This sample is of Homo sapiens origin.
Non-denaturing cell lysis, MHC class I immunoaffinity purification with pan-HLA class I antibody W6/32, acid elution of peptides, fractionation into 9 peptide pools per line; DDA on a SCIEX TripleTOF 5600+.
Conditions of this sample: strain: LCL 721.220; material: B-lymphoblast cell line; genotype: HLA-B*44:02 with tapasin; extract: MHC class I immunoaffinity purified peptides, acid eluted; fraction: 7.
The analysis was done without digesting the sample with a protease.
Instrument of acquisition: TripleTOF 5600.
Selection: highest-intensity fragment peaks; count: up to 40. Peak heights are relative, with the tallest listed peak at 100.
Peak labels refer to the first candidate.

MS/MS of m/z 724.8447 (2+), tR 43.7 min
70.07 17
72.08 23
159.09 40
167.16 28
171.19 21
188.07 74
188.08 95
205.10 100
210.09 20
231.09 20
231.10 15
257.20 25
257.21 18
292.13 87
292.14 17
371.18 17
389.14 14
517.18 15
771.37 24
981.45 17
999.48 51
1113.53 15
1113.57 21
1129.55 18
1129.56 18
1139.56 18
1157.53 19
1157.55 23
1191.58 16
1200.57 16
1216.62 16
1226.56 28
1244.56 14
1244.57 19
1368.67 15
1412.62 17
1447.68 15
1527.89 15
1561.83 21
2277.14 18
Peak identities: imm(W) = 159.09; y1 = 205.10; a2 = 231.10; y2 = 292.13; b6 = 771.37; b8-H2O = 981.45; b8 = 999.48; a10 = 1129.56; b10 = 1157.55; b11-H2O = 1226.56; b11 = 1244.57
Top candidate: EELQRDLDGTSW [90%]
Calculated mass: 1447.6579 Da
Precursor mass error: +11.7 ppm
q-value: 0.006
From protein: Zinc finger protein 445 (ZNF445, P59923)
Measured neutral mass: 1447.675 Da
Order not shown by the fragments: E1-D6, L7-D8, G9-T10